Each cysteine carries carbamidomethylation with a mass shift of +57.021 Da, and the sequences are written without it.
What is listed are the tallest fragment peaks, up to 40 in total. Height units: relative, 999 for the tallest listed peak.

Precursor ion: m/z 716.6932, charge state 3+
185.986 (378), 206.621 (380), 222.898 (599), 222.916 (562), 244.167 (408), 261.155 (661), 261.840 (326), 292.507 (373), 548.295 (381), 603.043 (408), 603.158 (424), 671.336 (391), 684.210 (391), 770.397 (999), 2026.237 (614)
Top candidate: KANEDIVVASVEAMMDAINK
Probability: 60%
Lower-ranked matches: n/a
Matched peaks: b7 at 770.397, y2 at 261.155, b6 at 671.336

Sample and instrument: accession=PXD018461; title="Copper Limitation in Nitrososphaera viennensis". The sample was sourced from Nitrososphaera viennensis EN76. Sample conditions: strain: EN76; material: cells; treatment: copper limitation (TETA chelator); time: 13 days; extract: TRIzol protein extract. The proteins underwent trypsin digestion. The mass spectrometer used for acquisition was Q Exactive Plus. Note that fragments of known charge are reported as if singly charged.